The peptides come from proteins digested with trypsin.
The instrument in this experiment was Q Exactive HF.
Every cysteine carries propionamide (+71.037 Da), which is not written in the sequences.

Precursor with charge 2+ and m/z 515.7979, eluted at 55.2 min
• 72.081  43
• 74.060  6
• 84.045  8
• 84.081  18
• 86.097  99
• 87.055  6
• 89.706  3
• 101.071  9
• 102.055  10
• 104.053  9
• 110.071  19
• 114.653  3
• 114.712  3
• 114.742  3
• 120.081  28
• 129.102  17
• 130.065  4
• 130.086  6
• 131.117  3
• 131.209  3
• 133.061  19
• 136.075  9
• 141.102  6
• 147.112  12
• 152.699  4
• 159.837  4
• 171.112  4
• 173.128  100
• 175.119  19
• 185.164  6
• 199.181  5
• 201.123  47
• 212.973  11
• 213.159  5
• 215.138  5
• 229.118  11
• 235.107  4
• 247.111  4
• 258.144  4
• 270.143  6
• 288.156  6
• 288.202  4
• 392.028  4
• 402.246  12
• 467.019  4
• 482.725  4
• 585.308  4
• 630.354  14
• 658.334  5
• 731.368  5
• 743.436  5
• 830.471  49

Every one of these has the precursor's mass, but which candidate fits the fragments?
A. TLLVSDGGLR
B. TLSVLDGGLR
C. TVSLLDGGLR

C fits best.

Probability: 0.99
Assignments:
175.119: y1
288.202: y2
402.246: y4
630.354: y6
743.436: y7
830.471: y8
201.123: b2
288.156: b3
270.143: b3-H2O
74.060: a1
173.128: a2
171.112: internal GL
229.118: internal LD
72.081: imm(V)
86.097: imm(L/I)